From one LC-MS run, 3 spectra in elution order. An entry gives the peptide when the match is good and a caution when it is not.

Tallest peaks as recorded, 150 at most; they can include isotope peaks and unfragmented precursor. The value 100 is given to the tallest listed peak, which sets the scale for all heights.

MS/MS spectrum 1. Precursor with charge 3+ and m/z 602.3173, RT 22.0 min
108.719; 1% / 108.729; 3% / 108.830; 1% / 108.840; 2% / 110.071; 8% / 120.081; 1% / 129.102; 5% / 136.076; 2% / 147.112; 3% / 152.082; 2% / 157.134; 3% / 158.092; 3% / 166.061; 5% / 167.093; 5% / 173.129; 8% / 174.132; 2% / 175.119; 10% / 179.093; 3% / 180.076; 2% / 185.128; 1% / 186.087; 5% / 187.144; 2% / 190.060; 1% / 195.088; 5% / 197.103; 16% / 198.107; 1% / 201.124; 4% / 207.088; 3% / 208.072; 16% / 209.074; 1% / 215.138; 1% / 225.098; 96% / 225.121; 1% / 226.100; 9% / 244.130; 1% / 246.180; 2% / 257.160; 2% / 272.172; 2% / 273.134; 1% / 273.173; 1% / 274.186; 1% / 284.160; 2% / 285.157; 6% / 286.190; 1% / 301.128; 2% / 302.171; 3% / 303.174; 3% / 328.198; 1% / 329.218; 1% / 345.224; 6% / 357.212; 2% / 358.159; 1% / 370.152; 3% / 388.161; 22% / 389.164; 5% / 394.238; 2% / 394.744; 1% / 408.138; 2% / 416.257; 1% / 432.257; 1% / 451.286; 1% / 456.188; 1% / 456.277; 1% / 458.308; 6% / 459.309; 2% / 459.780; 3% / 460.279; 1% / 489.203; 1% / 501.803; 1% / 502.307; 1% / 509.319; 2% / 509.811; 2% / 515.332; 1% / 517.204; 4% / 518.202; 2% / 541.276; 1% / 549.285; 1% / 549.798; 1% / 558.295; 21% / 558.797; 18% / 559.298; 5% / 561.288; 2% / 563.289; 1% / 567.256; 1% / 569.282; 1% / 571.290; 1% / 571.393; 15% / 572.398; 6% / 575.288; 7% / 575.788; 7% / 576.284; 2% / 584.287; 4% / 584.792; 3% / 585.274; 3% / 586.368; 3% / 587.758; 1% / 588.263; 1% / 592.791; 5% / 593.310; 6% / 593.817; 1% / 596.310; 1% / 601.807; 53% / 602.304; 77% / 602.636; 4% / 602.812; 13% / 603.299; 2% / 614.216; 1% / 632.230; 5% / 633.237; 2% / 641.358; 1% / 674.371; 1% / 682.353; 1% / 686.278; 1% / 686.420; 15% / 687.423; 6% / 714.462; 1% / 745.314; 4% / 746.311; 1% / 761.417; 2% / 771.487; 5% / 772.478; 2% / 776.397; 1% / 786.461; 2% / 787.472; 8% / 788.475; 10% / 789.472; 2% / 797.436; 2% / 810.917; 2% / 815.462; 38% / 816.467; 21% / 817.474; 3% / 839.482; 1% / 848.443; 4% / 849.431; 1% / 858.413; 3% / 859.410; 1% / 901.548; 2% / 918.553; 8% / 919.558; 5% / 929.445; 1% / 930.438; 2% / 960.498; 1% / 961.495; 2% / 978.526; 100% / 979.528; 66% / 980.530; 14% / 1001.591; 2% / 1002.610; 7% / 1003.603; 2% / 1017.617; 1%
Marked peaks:
175.119,y1
432.257,y3
761.417,y6
848.443,y7
682.353,y11^2
810.917,y13^2
185.128,b2
158.092,y1-17
157.134,a2
Best candidate: ALEKLC(pam)EVSSLEKER 30%
Measured neutral mass: 1803.930 Da

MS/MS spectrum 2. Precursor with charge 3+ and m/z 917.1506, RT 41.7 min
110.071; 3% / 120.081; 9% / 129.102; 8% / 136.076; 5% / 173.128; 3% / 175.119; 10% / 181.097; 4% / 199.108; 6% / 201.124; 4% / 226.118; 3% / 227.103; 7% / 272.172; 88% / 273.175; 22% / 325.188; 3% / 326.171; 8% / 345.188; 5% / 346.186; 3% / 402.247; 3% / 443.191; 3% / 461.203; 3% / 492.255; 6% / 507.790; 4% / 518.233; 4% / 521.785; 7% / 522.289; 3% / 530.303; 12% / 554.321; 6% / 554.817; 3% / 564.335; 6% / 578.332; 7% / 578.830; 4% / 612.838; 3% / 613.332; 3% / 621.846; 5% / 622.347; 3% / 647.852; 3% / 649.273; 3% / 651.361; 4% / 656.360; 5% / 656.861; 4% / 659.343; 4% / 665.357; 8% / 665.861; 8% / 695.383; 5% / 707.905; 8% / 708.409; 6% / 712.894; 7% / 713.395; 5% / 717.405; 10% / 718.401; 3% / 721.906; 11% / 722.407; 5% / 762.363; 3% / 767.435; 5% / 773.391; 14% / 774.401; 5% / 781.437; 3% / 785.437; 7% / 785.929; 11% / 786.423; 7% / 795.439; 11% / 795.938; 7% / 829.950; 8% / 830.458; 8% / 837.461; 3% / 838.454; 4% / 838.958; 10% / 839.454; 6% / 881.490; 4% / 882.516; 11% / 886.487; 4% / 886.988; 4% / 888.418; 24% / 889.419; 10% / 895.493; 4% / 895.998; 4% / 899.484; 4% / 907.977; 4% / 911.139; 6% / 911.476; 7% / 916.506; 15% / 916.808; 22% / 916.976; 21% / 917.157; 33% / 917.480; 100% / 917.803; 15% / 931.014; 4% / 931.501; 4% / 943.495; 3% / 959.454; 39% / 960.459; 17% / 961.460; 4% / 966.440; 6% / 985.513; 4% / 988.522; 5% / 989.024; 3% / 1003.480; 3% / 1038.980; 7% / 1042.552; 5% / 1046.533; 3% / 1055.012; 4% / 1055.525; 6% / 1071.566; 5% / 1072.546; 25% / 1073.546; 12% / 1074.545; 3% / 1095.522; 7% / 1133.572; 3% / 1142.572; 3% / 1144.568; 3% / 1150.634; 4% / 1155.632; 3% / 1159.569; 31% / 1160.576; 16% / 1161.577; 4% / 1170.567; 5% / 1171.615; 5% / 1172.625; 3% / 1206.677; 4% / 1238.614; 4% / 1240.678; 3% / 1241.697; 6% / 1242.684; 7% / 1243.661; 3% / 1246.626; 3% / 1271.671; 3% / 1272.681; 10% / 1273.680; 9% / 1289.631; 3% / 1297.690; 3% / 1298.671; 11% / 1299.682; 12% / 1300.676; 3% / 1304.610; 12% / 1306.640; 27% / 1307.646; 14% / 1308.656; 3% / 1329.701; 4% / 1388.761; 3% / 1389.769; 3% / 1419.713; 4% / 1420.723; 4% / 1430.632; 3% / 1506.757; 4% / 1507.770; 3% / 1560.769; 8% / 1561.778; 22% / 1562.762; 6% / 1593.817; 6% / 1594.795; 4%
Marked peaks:
175.119,y1
402.247,y3
530.303,y5
659.343,y6
773.391,y7
888.418,y8
959.454,y9
1072.546,y10
1159.569,y11
1306.640,y12
1419.713,y13
1506.757,y14
345.188,b3
492.255,b4
717.405,b6
943.495,b8
1042.552,b9
521.785,b9^2
578.332,b10^2
1242.684,b11
621.846,b11^2
1329.701,b12
665.357,b12^2
721.906,b13^2
795.439,b14^2
838.958,b15^2
895.493,b16^2
931.014,b17^2
988.522,b18^2
1289.631,y12-17
1071.566,y20-18^2
1271.671,y23-18^2
612.838,b11-18^2
613.332,b11-17^2
656.360,b12-18^2
712.894,b13-18^2
829.950,b15-18^2
886.487,b16-18^2
911.139,p-17^3
173.128,int(LS-28)
199.108,int(PE-28)
201.124,int(LS)
227.103,int(PE)
326.171,int(PEV)
120.081,immonium F
522.289,b9^2 M+1
578.830,b10^2 M+1
622.347,b11^2 M+1
656.861,b12-18^2 M+1
665.861,b12^2 M+1
713.395,b13-18^2 M+1
722.407,b13^2 M+1
774.401,y7 M+1
795.938,b14^2 M+1
830.458,b15-18^2 M+1
839.454,b15^2 M+1
886.988,b16-18^2 M+1
889.419,y8 M+1
895.998,b16^2 M+1
911.476,p-17^3 M+1
960.459,y9 M+1
961.460,y9 M+2
989.024,b18^2 M+1
1073.546,y10 M+1
1074.545,y10 M+2
1160.576,y11 M+1
1161.577,y11 M+2
1307.646,y12 M+1
1308.656,y12 M+2
1420.723,y13 M+1
1507.770,y14 M+1
Best candidate: STRFPKPEVLSSLFSLADNEGANIR as its M+1 isotope 99%
Theoretical neutral mass: 2747.4242 Da; Source protein: DNA 3'-5' helicase (Amuc_0683, B2UPY5); Measured neutral mass: 2748.430 Da (M+1 peak); Residues the ladder does not order: S1-R3, P5-K6, P7-E8, G21-A22, N23-I24

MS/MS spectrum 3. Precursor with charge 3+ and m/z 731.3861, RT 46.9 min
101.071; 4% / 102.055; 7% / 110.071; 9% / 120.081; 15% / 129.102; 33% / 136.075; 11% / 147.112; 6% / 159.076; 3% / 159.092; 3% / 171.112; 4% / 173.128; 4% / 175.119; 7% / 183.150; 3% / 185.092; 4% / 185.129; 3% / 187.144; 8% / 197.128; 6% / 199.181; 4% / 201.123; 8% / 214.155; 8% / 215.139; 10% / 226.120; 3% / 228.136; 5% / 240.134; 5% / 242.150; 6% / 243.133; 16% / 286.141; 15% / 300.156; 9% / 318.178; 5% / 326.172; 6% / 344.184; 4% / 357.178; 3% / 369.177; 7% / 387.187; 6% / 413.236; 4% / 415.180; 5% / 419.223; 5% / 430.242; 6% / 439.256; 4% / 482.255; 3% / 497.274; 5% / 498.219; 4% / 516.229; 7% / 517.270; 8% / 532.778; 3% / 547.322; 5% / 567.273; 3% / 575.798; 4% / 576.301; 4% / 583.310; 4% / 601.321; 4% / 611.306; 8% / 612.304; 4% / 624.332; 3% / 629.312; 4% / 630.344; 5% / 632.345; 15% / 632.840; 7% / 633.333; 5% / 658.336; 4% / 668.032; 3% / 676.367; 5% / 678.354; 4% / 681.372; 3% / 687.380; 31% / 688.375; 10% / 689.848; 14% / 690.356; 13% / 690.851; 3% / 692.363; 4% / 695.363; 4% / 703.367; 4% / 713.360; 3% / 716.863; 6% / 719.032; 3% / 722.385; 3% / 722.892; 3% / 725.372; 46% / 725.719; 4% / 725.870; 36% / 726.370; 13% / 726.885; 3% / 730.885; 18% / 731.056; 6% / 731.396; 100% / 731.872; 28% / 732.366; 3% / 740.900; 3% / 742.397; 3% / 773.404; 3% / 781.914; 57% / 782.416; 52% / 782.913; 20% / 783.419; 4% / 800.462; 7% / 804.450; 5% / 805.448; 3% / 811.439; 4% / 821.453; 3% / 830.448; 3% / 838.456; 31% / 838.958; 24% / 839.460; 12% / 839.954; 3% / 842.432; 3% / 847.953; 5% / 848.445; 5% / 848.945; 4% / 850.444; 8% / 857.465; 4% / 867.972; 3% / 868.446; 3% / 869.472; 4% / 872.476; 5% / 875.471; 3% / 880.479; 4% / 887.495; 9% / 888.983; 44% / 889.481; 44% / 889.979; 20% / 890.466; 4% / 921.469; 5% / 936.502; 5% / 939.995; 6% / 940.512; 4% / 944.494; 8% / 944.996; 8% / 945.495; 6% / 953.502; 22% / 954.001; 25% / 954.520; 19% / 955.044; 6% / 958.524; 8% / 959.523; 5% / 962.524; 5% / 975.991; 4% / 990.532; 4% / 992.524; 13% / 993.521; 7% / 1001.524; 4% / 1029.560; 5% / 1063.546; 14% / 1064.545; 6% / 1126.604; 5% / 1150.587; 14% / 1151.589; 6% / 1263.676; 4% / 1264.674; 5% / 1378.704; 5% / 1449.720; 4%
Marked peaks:
147.112,y1
318.178,y4
419.223,y5
547.322,y6
676.367,y7
804.450,y8
992.524,y10
1063.546,y11
1150.587,y12
575.798,y12^2
1263.676,y13
632.345,y13^2
1378.704,y14
689.848,y14^2
1449.720,y15
725.372,y15^2
781.914,y16^2
838.456,y17^2
888.983,y18^2
953.502,y19^2
286.141,b3
415.180,b4
516.229,b5
629.312,b6
742.397,b7
129.102,y1-18
716.863,y15-17^2
773.404,y16-17^2
880.479,y18-17^2
944.494,y19-18^2
1001.524,y20-17^2
498.219,b5-18
611.306,b6-18
387.187,a4
601.321,a6
159.076,int(SA)
173.128,int(LS-28)
185.129,int(LA)
187.144,int(TL-28)
197.128,int(TL-18)
201.123,int(LS)
215.139,int(TL)
243.133,int(LE)
300.156,int(LAD)
326.172,int(LET-18)
344.184,int(LET)
413.236,int(LLAD)
102.055,immonium E
576.301,y12^2 M+1
612.304,b6-18 M+1
690.356,y14^2 M+1
690.851,y14^2 M+2
725.870,y15^2 M+1
726.370,y15^2 M+2
782.416,y16^2 M+1
782.913,y16^2 M+2
783.419,y16^2 M+3
805.448,y8 M+1
838.958,y17^2 M+1
839.460,y17^2 M+2
839.954,y17^2 M+3
889.481,y18^2 M+1
889.979,y18^2 M+2
944.996,y19-18^2 M+1
945.495,y19-18^2 M+2
954.001,y19^2 M+1
993.521,y10 M+1
1064.545,y11 M+1
1151.589,y12 M+1
1264.674,y13 M+1
Best candidate: GDLETLLADLSAGMKEKTGGGK as its M+1 isotope 99%
Theoretical neutral mass: 2190.1202 Da; Source protein: Sel1 domain protein repeat-containing protein (Amuc_2163, B2UPU2); Measured neutral mass: 2191.136 Da (M+1 peak); Residues the ladder does not order: G1-L3, G13-M14

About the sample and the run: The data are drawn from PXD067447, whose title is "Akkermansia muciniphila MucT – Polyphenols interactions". Sampled organism(s): Akkermansia muciniphila ATCC BAA-835. Conditions of this sample: strain: MucT (ATCC BAA-835); material: cells; medium: basal medium; treatment: vehicle control; time: 12 h. Peptides were generated by digestion with trypsin. MS/MS on Orbitrap Exploris 480, fragmentation by HCD.